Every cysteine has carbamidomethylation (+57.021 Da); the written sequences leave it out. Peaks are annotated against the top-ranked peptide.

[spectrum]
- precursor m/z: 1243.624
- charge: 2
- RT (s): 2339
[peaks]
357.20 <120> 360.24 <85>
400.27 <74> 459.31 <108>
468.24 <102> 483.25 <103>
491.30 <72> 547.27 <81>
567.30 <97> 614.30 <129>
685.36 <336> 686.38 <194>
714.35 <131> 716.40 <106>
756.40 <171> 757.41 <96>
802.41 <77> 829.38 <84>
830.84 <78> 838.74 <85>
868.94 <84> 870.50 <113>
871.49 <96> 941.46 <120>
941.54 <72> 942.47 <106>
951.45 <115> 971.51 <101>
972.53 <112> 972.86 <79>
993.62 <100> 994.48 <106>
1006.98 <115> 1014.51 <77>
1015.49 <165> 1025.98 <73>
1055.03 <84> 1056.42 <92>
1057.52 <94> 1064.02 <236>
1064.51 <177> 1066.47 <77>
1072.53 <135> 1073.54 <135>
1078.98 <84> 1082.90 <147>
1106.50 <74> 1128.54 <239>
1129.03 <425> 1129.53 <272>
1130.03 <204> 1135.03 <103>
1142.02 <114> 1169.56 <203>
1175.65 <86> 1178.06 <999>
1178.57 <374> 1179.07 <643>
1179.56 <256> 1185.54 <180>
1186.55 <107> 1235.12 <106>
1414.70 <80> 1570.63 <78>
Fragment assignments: 357.20 = b3, 360.24 = y3, 459.31 = y4, 468.24 = b4-NH3, 614.30 = b5, 685.36 = b6, 686.38 = b6 isotope, 716.40 = y6, 756.40 = b7, 757.41 = b7 isotope, 829.38 = y7, 941.54 = b18-H2O++, 1014.51 = b19++, 1015.49 = y9, 1057.52 = b10, 1064.02 = b20++, 1072.53 = y10, 1129.03 = b21++, 1169.56 = b11-NH3, 1178.06 = b22++ or y22-H2O++, 1414.70 = b13
Peptide: INEKEAALTSEEVGADLEQVEVL (99%)
PTMs: none
Calculated monoisotopic mass: 2485.2435 Da
Backbone bonds with an ion: 12 of 22
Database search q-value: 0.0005
Protein match: Spectrin alpha chain, non-erythrocytic 1 (SPTAN1, Q13813)
Position in protein: 1107-1129
Taxon: Homo sapiens
Neutral mass: 2485.233 Da
Order not shown by the fragments: I1-E3, K4-E5, L8-S10, E11-V13, A15-D16, E18-Q19, V22-L23

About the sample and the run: The sample analysed here came from Homo sapiens. Conditions of this sample: material: neural retina; clinical group: healthy (no visual impairment). The sample was digested using chymotrypsin. Data acquired on timsTOF Pro 2. MS2 resolution: low (0.5 m/z tolerance).